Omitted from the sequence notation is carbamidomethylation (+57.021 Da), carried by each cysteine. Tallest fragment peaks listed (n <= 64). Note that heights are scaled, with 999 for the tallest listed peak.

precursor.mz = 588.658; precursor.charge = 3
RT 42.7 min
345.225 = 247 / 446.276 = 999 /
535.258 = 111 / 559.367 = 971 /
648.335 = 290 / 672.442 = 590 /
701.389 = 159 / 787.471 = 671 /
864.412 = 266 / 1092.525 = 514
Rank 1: TDKW[Trp->Kynurenin]ITDLDLLTGLR (85%)
Modified residues: oxidation to kynurenine on W4
Chemical formula: C78H130N20O26
Calculated monoisotopic mass: 1762.9465 Da
Cleavages seen: 7 of 14
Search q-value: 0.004
Neutral mass: 1762.952 Da
Peaks accounted for:
ion	m/z
y3	345.225
y4	446.276
b4	535.258
b5	648.335
y6	672.442
y12-H2O++	701.389
y7	787.471
b7	864.412
b9	1092.525

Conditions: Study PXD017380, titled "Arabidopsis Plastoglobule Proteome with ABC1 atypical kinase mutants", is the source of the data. The sample was sourced from Arabidopsis thaliana. Conditions of this sample: strain: Col-0; time: 2.5 weeks growth; medium: soil, 16 hour photoperiod. Proteolysis: trypsin. Acquisition was done on Q Exactive.